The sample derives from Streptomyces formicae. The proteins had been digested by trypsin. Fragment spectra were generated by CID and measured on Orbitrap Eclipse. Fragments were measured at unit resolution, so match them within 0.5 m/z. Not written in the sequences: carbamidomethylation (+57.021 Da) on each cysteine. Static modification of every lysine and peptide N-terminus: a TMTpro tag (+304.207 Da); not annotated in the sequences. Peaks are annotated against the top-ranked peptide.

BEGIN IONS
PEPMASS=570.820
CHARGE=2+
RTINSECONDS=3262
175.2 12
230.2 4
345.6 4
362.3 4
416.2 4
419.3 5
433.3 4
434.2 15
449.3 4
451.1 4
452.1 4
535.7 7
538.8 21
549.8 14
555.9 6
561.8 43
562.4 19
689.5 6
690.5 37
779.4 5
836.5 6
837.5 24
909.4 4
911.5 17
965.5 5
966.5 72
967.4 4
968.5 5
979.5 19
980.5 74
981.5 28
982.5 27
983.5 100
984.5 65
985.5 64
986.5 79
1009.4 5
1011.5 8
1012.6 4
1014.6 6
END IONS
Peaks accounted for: 175.2 y1, 451.1 y3, 779.4 y6, 362.3 b1, 449.3 b2, 562.4 b3, 690.5 b4, 837.5 b5, 966.5 b6, 433.3 y3-18, 434.2 y3-17, 561.8 precursor-18^2, 967.4 b6 isotope
Hits:
1) GSLQFER	very strong, 99%
Chemical formula: C44[13C]7H82N12[15N]2O15; Calculated monoisotopic mass: 1139.6260 Da; Explained intensity: 30%; From protein: DUF124 domain-containing protein (KY5_2630, A0A291Q7X9); Protein positions: 48-54; Taxon: Streptomyces formicae; Observed mass: 1139.625 Da